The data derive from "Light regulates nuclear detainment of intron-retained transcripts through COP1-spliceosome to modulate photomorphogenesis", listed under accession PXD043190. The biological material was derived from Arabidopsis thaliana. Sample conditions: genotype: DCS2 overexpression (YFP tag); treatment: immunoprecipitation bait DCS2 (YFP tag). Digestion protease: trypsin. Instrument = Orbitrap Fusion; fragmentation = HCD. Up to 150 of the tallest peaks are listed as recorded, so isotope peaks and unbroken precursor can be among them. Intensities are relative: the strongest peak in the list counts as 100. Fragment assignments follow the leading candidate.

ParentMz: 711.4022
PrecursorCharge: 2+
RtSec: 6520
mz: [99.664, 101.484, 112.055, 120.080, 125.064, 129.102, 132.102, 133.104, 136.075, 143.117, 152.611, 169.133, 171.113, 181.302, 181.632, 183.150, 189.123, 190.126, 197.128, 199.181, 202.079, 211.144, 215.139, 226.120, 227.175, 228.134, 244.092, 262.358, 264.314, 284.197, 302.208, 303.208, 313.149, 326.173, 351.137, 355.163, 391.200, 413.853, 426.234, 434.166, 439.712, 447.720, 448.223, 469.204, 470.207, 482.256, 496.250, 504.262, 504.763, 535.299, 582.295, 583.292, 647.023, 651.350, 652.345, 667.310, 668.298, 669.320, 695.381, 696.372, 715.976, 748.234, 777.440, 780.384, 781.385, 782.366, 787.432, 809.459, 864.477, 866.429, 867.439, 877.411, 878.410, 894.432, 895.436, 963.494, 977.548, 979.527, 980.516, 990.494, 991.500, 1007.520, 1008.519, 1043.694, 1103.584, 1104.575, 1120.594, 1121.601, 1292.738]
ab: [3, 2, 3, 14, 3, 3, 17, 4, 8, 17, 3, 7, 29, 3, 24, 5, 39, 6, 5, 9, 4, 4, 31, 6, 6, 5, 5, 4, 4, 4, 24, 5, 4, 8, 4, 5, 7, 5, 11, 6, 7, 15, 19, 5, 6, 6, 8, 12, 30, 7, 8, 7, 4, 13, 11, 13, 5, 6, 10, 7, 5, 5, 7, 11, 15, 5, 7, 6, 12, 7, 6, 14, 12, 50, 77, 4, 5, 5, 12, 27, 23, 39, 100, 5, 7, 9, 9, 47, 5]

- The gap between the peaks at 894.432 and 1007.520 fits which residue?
  Gap: 113.088 | Match: leucine or isoleucine (L/I) | Residue mass: 113.084

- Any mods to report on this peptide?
  None to report.

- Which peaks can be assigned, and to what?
  y1+ +L = 132.10, y2+ +G = 189.12, y3+ +L = 302.21, b2+ +IP = 211.14, b4+ +QS = 426.23, b6+ +PQ = 651.35, b7+ +E = 780.38, b8+ +N = 894.43, b9+ +L = 1007.52, b10+ +I = 1120.59, y2-H2O+ = 171.11, y3-H2O+ = 284.20, b8-NH3+ = 877.41, b9-NH3+ = 990.49, b10-NH3+ = 1103.58, a2+ = 183.15, PQS internal = 313.15, PQE internal = 355.16, PQEN internal = 469.20, y1+ isotope = 133.10, y2+ isotope = 190.13, y3+ isotope = 303.21, b8-NH3+ isotope = 878.41, b9-NH3+ isotope = 991.50

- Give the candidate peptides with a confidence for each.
  - IPQSPQENLILGL (confidence 99%)

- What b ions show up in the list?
  b2, b4, b6, b7, b8, b9 and b10.

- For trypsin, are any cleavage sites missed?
  Zero.